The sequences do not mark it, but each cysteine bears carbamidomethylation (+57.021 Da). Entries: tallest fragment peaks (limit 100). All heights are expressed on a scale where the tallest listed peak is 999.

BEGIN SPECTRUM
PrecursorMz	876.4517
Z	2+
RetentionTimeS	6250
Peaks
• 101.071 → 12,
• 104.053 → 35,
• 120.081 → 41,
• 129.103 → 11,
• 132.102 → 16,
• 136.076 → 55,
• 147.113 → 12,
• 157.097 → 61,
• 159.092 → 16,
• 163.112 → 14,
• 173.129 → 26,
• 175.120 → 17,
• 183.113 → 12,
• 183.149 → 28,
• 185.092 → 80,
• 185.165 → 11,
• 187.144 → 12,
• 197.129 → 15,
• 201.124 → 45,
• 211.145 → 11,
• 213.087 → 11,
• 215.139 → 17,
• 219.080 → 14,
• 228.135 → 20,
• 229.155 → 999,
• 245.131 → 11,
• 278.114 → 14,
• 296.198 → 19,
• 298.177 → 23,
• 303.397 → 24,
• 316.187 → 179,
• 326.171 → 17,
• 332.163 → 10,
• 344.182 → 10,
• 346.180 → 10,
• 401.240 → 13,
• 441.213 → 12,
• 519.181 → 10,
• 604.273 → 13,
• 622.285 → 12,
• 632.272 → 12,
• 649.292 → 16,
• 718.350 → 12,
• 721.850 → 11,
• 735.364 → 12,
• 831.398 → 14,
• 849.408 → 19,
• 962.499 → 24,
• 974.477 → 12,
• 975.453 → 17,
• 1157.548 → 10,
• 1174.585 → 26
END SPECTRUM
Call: LSISGNYNLETLMSPL
Confidence: near certain, 99%
Modifications: none | Monoisotopic mass: 1750.8811 Da | Precursor error: +4.4 ppm | Intensity explained: 84% | Bonds covered: 8 of 15 | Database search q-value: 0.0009 | From protein: Alpha-1-antitrypsin 1-5 (Serpina1e, Q00898) | Species: Mus musculus | Measured neutral mass: 1750.889 Da | Peptide ends: one end was not made by the enzyme
Ion assignments: 104.053 imm M, 132.102 y(1), 136.076 imm Y, 157.097 internal SP-CO, 173.129 a(2), 183.113 b(2)-H2O, 185.092 internal SP, 187.144 internal TL-CO, 197.129 internal TL-H2O, 201.124 b(2), 211.145 y(2)-H2O, 215.139 internal TL, 219.080 internal MS, 228.135 internal NL, 229.155 y(2), 245.131 internal LM, 278.114 internal NY, 296.198 b(3)-H2O, 298.177 y(3)-H2O, 316.187 y(3), 326.171 internal LET-H2O, 332.163 internal LMS, 344.182 internal LET, 346.180 internal TLM, 401.240 b(4), 735.364 b(7), 831.398 b(8)-H2O, 849.408 b(8), 962.499 b(9), 1174.585 b(11)-H2O

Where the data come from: The study's record names Homo sapiens and Mus musculus. Proteolysis was carried out with trypsin. The peptide ions were fragmented by HCD.